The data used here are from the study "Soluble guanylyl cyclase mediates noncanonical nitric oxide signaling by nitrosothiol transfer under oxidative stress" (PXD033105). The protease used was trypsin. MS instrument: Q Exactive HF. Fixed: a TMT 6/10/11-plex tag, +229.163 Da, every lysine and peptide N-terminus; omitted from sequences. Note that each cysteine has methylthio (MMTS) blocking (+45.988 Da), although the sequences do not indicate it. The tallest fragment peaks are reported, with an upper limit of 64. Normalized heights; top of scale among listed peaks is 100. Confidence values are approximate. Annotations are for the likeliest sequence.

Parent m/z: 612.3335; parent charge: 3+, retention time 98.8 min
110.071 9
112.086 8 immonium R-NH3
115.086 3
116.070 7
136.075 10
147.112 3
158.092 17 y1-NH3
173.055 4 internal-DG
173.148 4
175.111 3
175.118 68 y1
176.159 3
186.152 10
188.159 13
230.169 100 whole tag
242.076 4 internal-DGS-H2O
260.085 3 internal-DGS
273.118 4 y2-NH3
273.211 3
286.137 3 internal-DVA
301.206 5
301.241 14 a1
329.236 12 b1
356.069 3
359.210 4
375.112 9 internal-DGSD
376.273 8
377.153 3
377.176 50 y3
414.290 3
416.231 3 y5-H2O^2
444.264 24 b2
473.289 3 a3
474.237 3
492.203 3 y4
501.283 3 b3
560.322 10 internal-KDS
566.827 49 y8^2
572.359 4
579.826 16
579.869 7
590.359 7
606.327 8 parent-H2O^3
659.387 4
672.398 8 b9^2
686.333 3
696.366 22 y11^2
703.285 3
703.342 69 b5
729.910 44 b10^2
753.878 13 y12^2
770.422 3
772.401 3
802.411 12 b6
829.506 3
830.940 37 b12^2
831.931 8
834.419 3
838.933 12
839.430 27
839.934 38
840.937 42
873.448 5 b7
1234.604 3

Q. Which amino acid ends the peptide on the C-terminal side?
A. Arginine [R].

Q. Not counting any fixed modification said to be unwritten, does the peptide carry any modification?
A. No, nothing to report.

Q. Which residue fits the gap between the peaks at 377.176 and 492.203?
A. Gap of 115.027 observed, consistent with residue mass 115.027 for aspartate (D).

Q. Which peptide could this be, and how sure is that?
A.
#1 VDGSDVALKDSDR [0.99]